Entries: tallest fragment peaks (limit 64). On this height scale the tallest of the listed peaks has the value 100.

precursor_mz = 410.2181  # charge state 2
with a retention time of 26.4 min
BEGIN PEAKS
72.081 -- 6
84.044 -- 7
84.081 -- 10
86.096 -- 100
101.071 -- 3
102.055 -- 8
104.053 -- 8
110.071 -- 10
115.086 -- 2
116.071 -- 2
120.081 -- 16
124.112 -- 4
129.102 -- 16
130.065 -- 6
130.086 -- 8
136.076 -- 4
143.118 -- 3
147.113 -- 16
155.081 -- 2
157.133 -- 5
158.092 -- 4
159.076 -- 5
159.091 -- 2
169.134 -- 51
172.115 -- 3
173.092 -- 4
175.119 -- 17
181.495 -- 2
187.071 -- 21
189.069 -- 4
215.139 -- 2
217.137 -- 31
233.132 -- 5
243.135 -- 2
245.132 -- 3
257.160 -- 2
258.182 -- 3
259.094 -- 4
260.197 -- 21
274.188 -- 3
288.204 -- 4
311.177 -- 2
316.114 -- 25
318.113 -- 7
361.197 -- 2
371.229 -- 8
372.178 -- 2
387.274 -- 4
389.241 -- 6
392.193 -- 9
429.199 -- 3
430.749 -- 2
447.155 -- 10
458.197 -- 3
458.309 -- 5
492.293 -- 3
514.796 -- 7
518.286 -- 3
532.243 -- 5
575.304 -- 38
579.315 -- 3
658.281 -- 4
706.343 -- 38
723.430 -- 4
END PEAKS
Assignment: IMGEELK
Estimated probability: 99%
Could also be: nothing close
PTMs: none
Elemental formula: C35H62N8O12S
Backbone bonds with an ion: 6 of 6
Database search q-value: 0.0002
From protein: Glycerol-3-phosphate dehydrogenase (TGME49_263730, S8GML9)
Position in protein: 617-623
Taxon: Toxoplasma gondii
Observed mass: 818.422 Da
Residues the ladder does not order: none
Explained peaks:
  147.113 y1
  260.197 y2
  389.241 y3
  518.286 y4
  575.304 y5
  706.343 y6
  245.132 b2
  129.102 y1-H2O
  130.086 y1-NH3
  371.229 y3-H2O
  217.137 a2
  159.076 int GE-CO
  187.071 int GE
  189.069 int MG
  215.139 int EL-CO
  243.135 int EL
  259.094 int EE
  316.114 int GEE
  318.113 int MGE
  372.178 int EEL
  429.199 int GEEL
  447.155 int MGEE
  84.044 E-H2O immonium
  84.081 K-NH3 immonium
  86.096 L/I immonium
  102.055 E immonium
  104.053 M immonium

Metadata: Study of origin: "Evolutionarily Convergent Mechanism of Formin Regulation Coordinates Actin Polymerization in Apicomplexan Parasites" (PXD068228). This one is from Toxoplasma gondii ME49. Sample conditions: strain: ME49; extract: in-gel tryptic digest. Enzyme: trypsin. These spectra were measured on Orbitrap Eclipse.